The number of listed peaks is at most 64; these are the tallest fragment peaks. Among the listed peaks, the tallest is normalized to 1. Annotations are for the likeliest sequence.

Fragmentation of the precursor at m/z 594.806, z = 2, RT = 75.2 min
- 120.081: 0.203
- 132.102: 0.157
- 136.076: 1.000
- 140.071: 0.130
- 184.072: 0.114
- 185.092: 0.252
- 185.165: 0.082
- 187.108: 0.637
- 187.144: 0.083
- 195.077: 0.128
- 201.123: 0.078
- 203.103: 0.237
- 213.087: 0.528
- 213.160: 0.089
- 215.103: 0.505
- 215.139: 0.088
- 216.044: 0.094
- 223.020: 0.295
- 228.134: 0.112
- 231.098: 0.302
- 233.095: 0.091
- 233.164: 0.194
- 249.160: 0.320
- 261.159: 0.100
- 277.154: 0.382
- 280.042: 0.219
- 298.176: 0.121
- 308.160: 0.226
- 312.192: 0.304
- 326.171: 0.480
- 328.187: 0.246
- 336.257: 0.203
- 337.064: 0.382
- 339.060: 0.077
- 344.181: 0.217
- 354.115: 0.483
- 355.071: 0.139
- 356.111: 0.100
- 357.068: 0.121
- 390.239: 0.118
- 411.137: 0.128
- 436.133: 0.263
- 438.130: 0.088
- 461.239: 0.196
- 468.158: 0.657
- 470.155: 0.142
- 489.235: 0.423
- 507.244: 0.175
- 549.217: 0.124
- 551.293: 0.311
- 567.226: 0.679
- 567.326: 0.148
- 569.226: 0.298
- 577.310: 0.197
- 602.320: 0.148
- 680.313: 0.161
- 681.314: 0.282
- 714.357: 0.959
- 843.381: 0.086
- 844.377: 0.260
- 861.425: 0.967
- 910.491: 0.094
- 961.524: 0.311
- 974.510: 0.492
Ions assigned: 120.08 [imm F], 136.08 [imm Y], 187.11 [a2], 215.10 [b2], 328.19 [b3], 551.29 [y4], 714.36 [y5], 861.43 [y6], 974.51 [y7]
Ranked matches:
1) DVLFYTFQR | 99%
Chemical formula: C57H81N13O15 | Bond coverage: 4 of 8 | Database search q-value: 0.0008 | Protein: Prolyl endopeptidase-like (PREPL, Q4J6C6) | Protein positions: 215-223 | Taxon: Homo sapiens

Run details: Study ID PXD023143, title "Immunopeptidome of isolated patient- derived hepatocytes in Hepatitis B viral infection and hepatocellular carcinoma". The sample under study is from Homo sapiens. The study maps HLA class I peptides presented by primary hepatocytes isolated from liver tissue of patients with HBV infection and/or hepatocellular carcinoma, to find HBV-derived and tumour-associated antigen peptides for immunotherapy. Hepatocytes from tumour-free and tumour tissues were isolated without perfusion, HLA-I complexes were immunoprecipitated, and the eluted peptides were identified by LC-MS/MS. Sample conditions: extract: HLA-I bound peptides (immunoprecipitation). The peptides were measured without protease digestion. Mass spectrometer Orbitrap Fusion Lumos, fragmentation HCD.